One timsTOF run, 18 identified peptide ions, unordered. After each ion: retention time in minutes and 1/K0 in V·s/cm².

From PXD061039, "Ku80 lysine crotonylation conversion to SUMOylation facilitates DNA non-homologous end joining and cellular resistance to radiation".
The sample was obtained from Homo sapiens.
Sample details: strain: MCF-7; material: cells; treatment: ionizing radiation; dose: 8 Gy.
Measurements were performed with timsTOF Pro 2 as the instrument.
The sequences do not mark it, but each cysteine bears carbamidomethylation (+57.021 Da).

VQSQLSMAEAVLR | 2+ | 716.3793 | 46.4 min | 1.015
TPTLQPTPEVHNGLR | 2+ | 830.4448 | 20.2 min | 1.074
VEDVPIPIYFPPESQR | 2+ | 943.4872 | 69.3 min | 1.146
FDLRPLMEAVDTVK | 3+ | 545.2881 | 73.5 min | 0.828
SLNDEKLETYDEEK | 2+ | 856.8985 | 15.3 min | 1.087
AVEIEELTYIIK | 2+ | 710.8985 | 67.9 min | 1.039
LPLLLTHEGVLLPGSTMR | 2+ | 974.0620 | 64.9 min | 1.233
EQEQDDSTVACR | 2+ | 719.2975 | 5.1 min | 0.970
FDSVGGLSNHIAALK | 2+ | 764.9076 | 37.2 min | 1.102
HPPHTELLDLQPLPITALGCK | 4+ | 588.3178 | 62.0 min | 0.927
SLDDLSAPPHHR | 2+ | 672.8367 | 7.9 min | 0.953
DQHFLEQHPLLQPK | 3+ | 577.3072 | 26.8 min | 0.924
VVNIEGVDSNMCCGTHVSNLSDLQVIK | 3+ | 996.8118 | 56.2 min | 1.087
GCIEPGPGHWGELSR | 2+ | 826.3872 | 26.2 min | 1.065
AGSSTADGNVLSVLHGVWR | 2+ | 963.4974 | 60.7 min | 1.229
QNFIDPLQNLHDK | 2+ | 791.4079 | 40.6 min | 1.053
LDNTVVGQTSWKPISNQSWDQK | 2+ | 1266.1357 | 42.3 min | 1.280
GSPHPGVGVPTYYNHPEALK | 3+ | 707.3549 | 23.8 min | 0.911